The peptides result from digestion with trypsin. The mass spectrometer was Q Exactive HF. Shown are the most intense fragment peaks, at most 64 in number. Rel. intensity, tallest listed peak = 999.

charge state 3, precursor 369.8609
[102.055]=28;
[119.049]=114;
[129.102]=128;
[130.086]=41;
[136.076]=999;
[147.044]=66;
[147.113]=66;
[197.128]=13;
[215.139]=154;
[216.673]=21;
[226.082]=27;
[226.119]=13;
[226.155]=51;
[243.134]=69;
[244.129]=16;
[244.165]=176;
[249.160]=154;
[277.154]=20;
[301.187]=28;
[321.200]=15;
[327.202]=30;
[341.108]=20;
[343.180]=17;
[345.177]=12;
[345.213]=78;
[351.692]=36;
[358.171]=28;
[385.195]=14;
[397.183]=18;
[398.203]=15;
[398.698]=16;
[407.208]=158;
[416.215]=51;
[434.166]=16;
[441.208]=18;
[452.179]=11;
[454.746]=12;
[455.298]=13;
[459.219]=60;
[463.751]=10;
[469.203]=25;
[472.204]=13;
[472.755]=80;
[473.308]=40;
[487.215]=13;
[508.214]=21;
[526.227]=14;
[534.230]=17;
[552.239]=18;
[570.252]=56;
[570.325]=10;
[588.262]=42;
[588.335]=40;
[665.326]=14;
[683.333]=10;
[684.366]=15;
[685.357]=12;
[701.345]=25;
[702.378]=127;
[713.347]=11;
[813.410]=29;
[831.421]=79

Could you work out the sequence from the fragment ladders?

Precursor neutral mass is 1106.561 Da (m/z 369.8609, charge state 3+).

Beginning at water plus a proton (19.018), read the y ions from the C-terminus:
y1 147.113: +128.095 = K
y2 244.165: +97.052 = P
y3 345.213: +101.048 = T
y4 473.308: +128.095 = K
y5 588.335: +115.027 = D
y6 702.378: +114.043 = N
y7 831.421: +129.043 = E
From the last y ion to the whole peptide (MH+): 276.15 = a mass that would fit L/I + Y

From these steps alone: [276.15]ENDKTPK.

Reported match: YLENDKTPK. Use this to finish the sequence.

YL weighs 276.147, for the gap of 276.15.
Its calculated mass is 1106.561 Da, and the precursor gives 1106.561.

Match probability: 99%
Explained peaks:
mz,ion
102.06,imm. E
129.10,y1-18
130.09,y1-17
136.08,imm. Y
147.11,y1
215.14,internal LE-28
226.16,y2-18
243.13,internal LE
244.13,internal DK
244.17,y2
249.16,a2
277.15,b2
327.20,y3-18
343.18,y6-17^2
345.18,internal DKT
345.21,y3
351.69,y6^2
358.17,internal NDK
407.21,y7-18^2
416.22,y7^2
455.30,y4-18
459.22,internal NDKT
463.75,y8-18^2
472.20,internal LEND
472.76,y8^2
473.31,y4
487.22,internal ENDK
570.33,y5-18
588.34,y5
684.37,y6-18
685.36,y6-17
702.38,y6
813.41,y7-18
831.42,y7